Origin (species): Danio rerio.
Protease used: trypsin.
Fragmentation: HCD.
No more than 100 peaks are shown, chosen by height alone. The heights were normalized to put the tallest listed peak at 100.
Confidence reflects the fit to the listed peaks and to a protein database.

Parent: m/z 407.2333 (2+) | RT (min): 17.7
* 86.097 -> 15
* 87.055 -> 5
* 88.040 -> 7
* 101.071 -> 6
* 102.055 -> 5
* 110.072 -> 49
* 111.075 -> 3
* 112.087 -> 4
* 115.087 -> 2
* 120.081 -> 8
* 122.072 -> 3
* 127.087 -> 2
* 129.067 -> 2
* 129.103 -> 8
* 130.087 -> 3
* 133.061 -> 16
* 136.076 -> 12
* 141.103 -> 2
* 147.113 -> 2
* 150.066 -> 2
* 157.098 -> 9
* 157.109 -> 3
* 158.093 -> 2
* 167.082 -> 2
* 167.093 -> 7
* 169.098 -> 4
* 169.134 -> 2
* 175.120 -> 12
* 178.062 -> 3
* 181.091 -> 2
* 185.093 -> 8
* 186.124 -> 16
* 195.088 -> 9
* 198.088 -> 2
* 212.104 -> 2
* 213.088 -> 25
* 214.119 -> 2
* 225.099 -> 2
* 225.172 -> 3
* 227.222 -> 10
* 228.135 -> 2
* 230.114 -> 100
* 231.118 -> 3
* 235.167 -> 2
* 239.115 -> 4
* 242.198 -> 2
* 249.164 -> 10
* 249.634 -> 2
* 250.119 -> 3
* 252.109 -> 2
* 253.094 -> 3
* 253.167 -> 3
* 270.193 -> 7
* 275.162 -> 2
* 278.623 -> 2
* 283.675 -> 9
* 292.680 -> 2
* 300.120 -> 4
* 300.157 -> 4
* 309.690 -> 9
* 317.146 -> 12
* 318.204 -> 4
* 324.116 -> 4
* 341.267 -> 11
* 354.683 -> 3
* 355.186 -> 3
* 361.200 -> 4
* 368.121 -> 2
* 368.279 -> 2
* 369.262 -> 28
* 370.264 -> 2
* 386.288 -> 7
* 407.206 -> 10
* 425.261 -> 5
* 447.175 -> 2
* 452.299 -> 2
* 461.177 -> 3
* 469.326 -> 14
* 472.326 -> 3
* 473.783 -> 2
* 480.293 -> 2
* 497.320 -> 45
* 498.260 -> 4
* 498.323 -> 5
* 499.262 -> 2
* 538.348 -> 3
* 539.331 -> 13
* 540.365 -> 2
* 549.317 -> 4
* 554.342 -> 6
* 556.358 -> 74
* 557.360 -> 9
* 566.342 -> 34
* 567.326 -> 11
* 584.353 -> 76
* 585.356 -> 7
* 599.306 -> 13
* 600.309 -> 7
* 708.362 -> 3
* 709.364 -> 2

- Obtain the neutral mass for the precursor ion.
  The expression (m/z − 1.00728) × 2 evaluates to 812.452 Da.

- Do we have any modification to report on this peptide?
  Modifications to report: none.

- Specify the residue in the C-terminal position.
  Residue: asparagine (N).

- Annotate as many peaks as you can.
  immonium L/I (86.10) | immonium N (87.06) | immonium Q (101.07) | immonium R-NH3 (112.09) | y1 (133.06) | SP-CO internal (157.10) | SP-H2O internal (167.08) | SP internal (185.09) | y2-H2O (212.10) | y2-NH3 (213.09) | VQ internal (228.14) | y2 (230.11) | y2 M+1 (231.12) | a2 (242.20) | b4^2 (249.16) | b2-NH3 (253.17) | b2 (270.19) | b5-H2O^2 (283.68) | b5^2 (292.68) | y3-NH3 (300.12) | y3 (317.15) | a3 (341.27) | b3 (369.26) | b3 M+1 (370.26) | a4 (469.33) | b4-NH3 (480.29) | b4 (497.32) | b4 M+1 (498.32) | a5 (556.36) | a5 M+1 (557.36) | b5-H2O (566.34) | b5-NH3 (567.33) | b5 (584.35) | b5 M+1 (585.36)

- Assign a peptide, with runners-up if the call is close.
  RLVQSPN
Posterior probability: 95%

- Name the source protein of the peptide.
  40S ribosomal protein S27 (rps27l, Q24JV7), residues 23 to 29; it is shared, with other genes numbering 2.

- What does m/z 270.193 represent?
  m/z 270.193 is due to b2, that is, the first 2 residues (RL), charge 1+.

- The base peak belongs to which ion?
  The ion y2 gives the peak at m/z 230.114; it corresponds to the last 2 residues (PN), charge 1+.

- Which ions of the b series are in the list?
  b2, b3, b4 and b5.